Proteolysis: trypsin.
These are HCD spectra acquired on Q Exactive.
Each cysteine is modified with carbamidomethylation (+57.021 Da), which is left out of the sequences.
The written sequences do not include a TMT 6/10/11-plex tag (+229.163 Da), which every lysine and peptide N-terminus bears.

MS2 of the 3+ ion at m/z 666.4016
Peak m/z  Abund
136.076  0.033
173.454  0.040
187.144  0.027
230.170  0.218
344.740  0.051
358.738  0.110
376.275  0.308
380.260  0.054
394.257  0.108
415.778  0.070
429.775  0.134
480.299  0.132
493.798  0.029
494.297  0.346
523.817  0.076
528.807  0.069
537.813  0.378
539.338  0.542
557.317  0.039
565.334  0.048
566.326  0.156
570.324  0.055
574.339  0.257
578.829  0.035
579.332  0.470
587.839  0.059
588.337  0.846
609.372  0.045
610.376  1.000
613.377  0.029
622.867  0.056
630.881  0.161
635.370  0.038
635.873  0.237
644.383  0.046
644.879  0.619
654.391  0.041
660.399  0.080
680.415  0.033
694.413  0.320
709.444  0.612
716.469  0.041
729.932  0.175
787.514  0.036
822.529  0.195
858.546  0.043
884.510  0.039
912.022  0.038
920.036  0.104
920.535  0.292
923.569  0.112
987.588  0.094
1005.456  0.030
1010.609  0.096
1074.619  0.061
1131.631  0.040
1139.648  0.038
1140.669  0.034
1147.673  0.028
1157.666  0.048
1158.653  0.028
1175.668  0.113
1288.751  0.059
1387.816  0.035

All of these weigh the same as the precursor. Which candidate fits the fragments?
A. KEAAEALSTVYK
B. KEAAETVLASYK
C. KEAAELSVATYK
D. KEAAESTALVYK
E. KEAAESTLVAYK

Select E (KEAAESTLVAYK). Matched b and y ions: 14 for A, 14 for B, 14 for C, 20 for D and 26 for E.

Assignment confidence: 99%
Assigned peaks: 376.275 [y1], 539.338 [y2], 610.376 [y3], 709.444 [y4], 822.529 [y5], 923.569 [y6], 1010.609 [y7], 1139.648 [y8], 570.324 [y8²⁺], 716.469 [b2], 358.738 [b2²⁺], 787.514 [b3], 394.257 [b3²⁺], 858.546 [b4], 429.775 [b4²⁺], 987.588 [b5], 494.297 [b5²⁺], 1074.619 [b6], 537.813 [b6²⁺], 1175.668 [b7], 588.337 [b7²⁺], 1288.751 [b8], 644.879 [b8²⁺], 1387.816 [b9], 694.413 [b9²⁺], 729.932 [b10²⁺], 528.807 [b6-H2O²⁺], 1157.666 [b7-H2O], 579.332 [b7-H2O²⁺], 635.873 [b8-H2O²⁺], 1147.673 [a7], 660.399 [precursor-H2O³⁺], 136.076 [imm(Y)], 230.170 [tag ion]